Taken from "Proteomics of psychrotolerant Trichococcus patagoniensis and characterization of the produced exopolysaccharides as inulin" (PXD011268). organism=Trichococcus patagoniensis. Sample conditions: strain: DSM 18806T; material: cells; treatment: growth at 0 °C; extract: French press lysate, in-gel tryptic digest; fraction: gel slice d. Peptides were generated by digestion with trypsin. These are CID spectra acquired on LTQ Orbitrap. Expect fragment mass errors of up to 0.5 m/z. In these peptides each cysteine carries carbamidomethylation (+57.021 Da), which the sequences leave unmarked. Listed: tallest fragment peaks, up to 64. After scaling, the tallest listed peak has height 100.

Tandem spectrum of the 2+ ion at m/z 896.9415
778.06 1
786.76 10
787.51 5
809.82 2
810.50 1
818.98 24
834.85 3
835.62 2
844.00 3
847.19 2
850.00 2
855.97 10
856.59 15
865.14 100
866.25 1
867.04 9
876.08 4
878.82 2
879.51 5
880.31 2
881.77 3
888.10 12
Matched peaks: 888.10 = prec-H2O²⁺
Putative peptide: YHRRPGSM(ox)GAASFPSR (60%); or something unlisted (40%)
Observed mass: 1791.868 Da